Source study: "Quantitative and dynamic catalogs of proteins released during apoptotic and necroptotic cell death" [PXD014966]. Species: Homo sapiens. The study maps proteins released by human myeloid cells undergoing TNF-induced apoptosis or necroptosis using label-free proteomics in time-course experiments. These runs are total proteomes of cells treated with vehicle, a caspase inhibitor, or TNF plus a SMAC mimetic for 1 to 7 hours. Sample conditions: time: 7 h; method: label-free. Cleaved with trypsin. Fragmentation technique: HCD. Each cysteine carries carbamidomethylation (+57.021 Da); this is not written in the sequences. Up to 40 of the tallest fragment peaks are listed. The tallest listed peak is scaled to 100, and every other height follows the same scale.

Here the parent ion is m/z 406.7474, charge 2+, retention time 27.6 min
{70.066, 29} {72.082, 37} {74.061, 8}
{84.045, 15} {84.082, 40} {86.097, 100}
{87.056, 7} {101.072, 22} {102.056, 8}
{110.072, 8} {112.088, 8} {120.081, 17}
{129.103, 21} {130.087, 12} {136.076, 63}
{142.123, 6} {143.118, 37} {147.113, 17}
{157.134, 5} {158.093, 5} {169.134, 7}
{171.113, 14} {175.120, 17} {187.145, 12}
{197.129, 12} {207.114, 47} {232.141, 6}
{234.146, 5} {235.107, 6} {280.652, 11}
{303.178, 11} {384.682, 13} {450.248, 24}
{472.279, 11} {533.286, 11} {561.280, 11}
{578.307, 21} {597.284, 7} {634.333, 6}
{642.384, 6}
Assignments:
mz,ion
70.07,imm P
72.08,imm V
84.05,imm E-H2O
84.08,imm K-NH3
102.06,imm E
129.10,y1-H2O
130.09,y1-NH3
143.12,a2
147.11,y1
171.11,b2
472.28,y4
642.38,y6
Possible identities:
- AVVAPVEK, long shot